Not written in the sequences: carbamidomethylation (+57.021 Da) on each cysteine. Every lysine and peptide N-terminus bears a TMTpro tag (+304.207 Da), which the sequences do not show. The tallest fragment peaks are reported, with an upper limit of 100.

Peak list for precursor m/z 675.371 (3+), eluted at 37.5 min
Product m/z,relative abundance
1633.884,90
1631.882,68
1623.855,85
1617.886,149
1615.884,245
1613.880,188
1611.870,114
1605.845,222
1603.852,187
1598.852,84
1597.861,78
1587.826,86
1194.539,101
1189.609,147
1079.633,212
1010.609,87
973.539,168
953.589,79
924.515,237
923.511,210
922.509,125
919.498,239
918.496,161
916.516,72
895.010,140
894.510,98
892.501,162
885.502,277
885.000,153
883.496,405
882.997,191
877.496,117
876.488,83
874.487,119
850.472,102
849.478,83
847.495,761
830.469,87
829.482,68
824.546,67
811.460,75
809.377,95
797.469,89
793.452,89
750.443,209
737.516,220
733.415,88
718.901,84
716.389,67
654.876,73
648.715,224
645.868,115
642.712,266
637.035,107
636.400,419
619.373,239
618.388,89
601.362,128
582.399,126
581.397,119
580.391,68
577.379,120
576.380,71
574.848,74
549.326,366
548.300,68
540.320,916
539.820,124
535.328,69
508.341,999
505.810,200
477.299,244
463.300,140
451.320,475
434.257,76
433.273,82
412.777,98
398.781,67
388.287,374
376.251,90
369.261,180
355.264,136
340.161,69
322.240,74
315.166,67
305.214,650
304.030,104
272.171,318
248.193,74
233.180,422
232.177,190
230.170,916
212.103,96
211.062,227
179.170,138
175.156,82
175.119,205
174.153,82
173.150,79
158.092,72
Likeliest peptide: no peptide assigned
Observed mass: 2023.091 Da

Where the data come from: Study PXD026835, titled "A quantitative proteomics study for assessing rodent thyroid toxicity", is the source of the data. Species sampled: Rattus norvegicus. The sample: strain: Wistar (RjHan:WI), male; material: liver; fraction: 2. The protease used was trypsin. Tandem mass spectra were obtained on Q Exactive HF by means of HCD fragmentation.